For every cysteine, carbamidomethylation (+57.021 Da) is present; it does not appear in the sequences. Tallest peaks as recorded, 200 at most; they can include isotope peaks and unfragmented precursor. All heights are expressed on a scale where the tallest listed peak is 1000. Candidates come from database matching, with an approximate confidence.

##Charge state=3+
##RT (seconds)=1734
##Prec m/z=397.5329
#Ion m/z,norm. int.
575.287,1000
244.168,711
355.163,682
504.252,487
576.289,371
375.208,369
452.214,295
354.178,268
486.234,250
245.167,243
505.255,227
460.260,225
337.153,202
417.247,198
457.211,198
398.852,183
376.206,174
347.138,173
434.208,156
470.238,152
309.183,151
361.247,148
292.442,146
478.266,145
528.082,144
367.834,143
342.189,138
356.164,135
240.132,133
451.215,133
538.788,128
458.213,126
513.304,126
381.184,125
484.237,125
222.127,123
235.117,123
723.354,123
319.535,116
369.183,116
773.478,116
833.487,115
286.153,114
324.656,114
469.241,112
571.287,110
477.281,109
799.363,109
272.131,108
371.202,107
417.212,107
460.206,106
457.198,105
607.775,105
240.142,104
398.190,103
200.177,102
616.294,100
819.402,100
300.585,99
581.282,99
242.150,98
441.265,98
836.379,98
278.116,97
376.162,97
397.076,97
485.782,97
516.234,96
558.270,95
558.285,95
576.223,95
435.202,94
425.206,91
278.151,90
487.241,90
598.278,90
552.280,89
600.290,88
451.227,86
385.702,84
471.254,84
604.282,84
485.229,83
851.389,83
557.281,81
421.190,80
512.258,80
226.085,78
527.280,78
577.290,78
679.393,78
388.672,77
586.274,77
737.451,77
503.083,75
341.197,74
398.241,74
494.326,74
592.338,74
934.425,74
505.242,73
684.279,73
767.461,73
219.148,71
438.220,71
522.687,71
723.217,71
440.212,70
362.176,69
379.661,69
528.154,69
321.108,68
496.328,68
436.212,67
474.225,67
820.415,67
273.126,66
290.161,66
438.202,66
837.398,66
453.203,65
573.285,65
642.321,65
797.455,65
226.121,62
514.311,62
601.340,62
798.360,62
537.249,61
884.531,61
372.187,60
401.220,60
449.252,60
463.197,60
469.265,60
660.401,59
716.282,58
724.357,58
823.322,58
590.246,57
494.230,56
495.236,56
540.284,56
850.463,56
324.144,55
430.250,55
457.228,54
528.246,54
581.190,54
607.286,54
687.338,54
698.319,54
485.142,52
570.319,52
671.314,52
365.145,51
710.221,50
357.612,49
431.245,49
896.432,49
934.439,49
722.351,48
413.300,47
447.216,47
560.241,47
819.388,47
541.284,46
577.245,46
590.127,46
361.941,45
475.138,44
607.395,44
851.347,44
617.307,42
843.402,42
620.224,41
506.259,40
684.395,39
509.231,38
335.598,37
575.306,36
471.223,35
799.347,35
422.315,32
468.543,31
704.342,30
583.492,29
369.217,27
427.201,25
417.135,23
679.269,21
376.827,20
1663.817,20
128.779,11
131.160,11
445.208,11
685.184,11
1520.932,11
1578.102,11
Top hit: unknown
Measured neutral mass: 1189.577 Da

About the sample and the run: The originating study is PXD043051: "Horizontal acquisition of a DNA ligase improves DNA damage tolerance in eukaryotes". Biological source: Adineta vaga. Conditions of this sample: material: whole animal soluble protein extract. The enzyme used for digestion was trypsin. The experiment used timsTOF Pro as its mass spectrometer.